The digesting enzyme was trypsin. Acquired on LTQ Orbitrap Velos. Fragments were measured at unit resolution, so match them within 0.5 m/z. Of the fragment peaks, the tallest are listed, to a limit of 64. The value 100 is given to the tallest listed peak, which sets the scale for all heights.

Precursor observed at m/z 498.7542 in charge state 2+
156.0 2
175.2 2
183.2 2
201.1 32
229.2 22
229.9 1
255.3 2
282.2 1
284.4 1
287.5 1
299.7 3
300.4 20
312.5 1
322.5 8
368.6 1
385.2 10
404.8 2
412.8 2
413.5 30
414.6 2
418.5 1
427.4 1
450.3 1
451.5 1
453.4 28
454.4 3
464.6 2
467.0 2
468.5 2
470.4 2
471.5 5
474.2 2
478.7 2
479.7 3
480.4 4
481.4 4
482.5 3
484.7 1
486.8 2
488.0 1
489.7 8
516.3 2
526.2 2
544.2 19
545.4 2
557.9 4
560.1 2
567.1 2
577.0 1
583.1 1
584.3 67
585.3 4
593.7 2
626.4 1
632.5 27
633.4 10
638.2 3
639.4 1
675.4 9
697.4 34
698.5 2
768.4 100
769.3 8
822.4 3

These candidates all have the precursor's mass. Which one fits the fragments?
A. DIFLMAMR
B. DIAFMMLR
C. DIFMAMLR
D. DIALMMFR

D (DIALMMFR). Matched b and y ions: 5 for A, 6 for B, 4 for C and 12 for D.

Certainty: 99%
Interpreted peaks: 322.5 is y2; 453.4 is y3; 584.3 is y4; 697.4 is y5; 768.4 is y6; 229.2 is b2; 300.4 is b3; 413.5 is b4; 544.2 is b5; 675.4 is b6; 822.4 is b7; 201.1 is a2; 414.6 is b4 isotope; 454.4 is y3 isotope; 545.4 is b5 isotope; 585.3 is y4 isotope; 698.5 is y5 isotope; 769.3 is y6 isotope